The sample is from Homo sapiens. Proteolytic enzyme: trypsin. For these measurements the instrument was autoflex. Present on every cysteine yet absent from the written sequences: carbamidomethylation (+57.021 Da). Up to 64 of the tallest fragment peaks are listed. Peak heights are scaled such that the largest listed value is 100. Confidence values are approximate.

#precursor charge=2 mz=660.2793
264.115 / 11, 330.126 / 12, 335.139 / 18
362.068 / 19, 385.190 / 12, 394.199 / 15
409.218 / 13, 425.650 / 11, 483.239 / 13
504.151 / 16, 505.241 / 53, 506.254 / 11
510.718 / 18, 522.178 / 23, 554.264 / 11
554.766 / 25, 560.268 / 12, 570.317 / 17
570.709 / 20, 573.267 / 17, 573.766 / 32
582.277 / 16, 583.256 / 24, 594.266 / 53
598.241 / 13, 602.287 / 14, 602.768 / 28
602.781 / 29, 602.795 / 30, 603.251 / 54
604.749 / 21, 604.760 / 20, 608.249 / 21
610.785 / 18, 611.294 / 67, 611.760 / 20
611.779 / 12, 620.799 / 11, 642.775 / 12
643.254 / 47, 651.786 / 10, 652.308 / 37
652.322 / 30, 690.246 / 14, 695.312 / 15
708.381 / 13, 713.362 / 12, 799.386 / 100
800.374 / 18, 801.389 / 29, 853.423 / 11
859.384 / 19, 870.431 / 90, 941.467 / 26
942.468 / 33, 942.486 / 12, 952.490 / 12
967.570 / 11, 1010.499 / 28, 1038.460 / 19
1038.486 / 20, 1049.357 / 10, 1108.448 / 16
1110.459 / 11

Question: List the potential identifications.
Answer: NPS[Phospho]AAFFCVAR, 0.99

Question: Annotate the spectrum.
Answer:
| m/z | ion |
|---|---|
| 362.068 | b3-NH3 |
| 504.151 | b5-NH3 |
| 554.264 | y10-H3PO4(2+) |
| 594.266 | y10-H2O(2+) |
| 603.251 | y10(2+) |
| 611.294 | precursor-H3PO4(2+) |
| 652.322 | y5 |
| 799.386 | y6 |
| 870.431 | y7 |
| 941.467 | y8 |
| 1010.499 | y9-H3PO4 |
| 1108.448 | y9 |

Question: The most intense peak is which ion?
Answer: m/z 799.386, ion y6, the last 6 residues (FFCVAR), charge 1+.

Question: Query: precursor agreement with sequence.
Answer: Error in ppm: -6.7 (calculated m/z 660.2838).

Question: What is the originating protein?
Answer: Gamma-glutamylcyclotransferase (GGCT, O75223), residues 35 to 45.

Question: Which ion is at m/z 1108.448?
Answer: Assignment for m/z 1108.448: y9, i.e. the last 9 residues (SAAFFCVAR), charge 1+.